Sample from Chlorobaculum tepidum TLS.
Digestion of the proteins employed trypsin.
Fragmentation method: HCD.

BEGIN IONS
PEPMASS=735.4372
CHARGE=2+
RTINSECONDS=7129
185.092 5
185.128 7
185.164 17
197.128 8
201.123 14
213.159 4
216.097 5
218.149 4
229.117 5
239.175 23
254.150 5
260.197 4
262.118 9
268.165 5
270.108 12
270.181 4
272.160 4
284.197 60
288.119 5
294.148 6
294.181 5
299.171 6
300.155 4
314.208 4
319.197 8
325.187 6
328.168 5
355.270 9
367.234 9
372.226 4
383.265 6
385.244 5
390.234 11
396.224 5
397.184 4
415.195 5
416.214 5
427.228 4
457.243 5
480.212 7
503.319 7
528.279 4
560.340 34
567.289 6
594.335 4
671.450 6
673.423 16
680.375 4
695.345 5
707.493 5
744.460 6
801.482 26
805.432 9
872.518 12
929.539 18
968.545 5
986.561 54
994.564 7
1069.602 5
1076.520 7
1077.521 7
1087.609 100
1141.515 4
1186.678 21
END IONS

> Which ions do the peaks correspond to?
y2 +AK 218.149, y3 +T 319.197, y4 +A 390.234, y5 +L 503.319, y6 +G 560.340, y7 +I 673.423, y8 +A 744.460, y9 +G 801.482, y10 +A 872.518, y11 +G 929.539, y12 +G 986.561, y13 +T 1087.609, y14 +V 1186.678, b3 +VAL 284.197, b4 +V 383.265, y2-NH3 201.123, y4-H2O 372.226, y12-H2O 968.545, y13-H2O 1069.602, a4 355.270, int. AL 185.128, int. LV-CO 185.164, int. LV 213.159, int. TGG 216.097, int. GAIG 299.171, int. LVT 314.208, int. ALVT 385.244

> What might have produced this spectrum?
VALVTGGAGAIGLATAK
Probability: 0.99
Could also be: none found